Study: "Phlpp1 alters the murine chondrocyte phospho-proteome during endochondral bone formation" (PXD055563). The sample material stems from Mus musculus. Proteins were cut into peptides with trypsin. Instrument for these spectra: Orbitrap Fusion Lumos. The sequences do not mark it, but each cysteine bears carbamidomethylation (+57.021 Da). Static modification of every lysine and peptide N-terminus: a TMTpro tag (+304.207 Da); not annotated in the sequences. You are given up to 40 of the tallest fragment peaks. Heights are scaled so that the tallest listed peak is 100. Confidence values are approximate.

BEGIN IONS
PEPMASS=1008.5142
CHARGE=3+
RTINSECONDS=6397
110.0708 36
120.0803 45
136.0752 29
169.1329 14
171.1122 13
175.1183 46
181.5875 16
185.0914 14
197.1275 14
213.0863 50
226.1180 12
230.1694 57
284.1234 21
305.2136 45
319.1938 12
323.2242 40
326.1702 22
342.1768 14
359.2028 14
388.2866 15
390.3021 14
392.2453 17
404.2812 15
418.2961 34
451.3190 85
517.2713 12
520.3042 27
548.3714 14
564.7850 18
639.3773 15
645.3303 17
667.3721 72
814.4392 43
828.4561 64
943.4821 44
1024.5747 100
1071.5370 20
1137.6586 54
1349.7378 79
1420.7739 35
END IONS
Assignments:
- 175.1183: y1
- 359.2028: y3
- 517.2713: y5
- 828.4561: y8
- 1024.5747: y10
- 1137.6586: y11
- 1349.7378: y13
- 1420.7739: y14
- 392.2453: b1
- 520.3042: b2
- 667.3721: b3
- 814.4392: b4
- 943.4821: b5
- 1071.5370: b6
- 342.1768: y3-NH3
- 639.3773: a3
- 169.1329: internal PV-CO
- 171.1122: internal VA
- 185.0914: internal PS
- 197.1275: internal PV
- 213.0863: internal PD
- 284.1234: internal APD
- 326.1702: internal PDL
- 120.0803: immonium F
- 305.2136: cleaved tag
Proposed peptides:
1) SQFFEQGSSDSVAPDLPVPTLSAPSR (firm)
Monoisotopic mass: 3022.5208 Da; Mass error: -0.0 ppm; Bonds covered: 14 of 25; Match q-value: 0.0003; Species: Mus musculus; Observed mass: 3022.521 Da; Order not fixed by the main ion series: G7-V12, P14-D15, P17-V18, P19-L21, S22-A23, P24-S25